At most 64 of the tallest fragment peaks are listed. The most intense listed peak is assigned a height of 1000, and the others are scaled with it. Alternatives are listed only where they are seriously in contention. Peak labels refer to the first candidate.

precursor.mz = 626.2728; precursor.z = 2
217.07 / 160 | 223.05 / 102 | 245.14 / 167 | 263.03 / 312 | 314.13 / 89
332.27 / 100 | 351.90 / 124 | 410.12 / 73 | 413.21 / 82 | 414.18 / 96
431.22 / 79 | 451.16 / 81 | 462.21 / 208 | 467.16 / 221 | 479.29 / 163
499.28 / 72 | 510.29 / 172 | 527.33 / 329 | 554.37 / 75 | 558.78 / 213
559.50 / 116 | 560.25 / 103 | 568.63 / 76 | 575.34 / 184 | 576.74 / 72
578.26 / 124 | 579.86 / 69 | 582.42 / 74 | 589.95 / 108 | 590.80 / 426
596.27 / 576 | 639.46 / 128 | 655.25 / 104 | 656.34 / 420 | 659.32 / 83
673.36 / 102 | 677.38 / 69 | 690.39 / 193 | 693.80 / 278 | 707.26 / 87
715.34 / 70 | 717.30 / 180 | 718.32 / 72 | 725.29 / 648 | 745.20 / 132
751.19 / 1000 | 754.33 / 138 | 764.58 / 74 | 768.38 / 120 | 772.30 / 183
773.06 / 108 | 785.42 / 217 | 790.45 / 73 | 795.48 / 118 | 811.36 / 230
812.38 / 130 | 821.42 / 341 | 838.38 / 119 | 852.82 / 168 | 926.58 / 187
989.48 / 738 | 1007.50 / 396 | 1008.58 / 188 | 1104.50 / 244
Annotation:
263.03  y2+
410.12  y3+
467.16  y4+
596.27  y5+
725.29  y6+
838.38  y7+
414.18  b4+
527.33  b5+
656.34  b6+
785.42  b7+
989.48  b9+
1104.50  b10+
245.14  y2-H2O+
578.26  y5-H2O+
707.26  y6-H2O+
510.29  b5-NH3+
768.38  b7-NH3+
499.28  a5+
Peptide candidates:
  LGNEIEEGFDE (0.99)
Precursor error: +0.6 ppm
Cleavages seen: 7 of 10
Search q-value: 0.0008
Taxon: Schizosaccharomyces pombe
Neutral mass: 1250.531 Da

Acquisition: The sample was taken from Schizosaccharomyces pombe OY26. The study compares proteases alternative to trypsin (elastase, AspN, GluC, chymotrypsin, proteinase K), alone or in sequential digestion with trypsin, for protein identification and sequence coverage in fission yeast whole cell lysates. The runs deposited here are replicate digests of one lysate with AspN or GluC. The sample: strain: oy26; material: whole cell lysate; extract: in-gel digest with GluC. The protease here was Glu-C. The instrument in this experiment was LTQ Orbitrap Elite; ions were fragmented by CID. Fragment m/z values are accurate only to about 0.5.